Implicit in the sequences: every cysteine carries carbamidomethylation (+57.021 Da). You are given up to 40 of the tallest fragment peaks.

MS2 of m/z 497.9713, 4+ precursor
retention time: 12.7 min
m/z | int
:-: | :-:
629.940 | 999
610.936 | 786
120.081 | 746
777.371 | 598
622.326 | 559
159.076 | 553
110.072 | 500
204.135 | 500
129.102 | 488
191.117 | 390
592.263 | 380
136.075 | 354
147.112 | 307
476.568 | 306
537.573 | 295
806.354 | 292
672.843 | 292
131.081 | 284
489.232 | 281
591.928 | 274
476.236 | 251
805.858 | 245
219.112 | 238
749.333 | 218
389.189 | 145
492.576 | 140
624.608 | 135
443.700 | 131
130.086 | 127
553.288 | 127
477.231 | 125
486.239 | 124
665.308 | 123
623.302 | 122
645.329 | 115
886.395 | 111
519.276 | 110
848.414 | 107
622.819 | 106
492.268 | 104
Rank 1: TGGYGSHSEVQHN[+0.9840]DVSEGK
Conf.: 0.95
PTMs: deamidation on N13 | Formula: C81H121N25O34 | Monoisotopic mass: 1987.8508 Da | Intensity explained: 59% | Bonds covered: 10 of 18 | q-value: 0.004 | Neutral mass: 1987.856 Da
Ion assignments: 147.112 y1; 204.135 y2; 519.276 y5; 749.333 y7; 886.395 y8; 443.700 y8++; 665.308 y12++; 805.858 y15++; 537.573 y15+++; 591.928 y16+++; 610.936 y17+++; 629.940 y18+++; 159.076 b2; 129.102 y1-H2O; 130.086 y1-NH3; 131.081 a2; 110.072 H immonium; 136.075 Y immonium; 592.263 y16+++ iso1; 806.354 y15++ iso1

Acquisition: Sample conditions: run type: standard; material: synthetic tryptic peptide pool. Acquisition details: instrument Orbitrap Fusion ETD, fragmentation HCD. Origin: chemical peptide synthesis.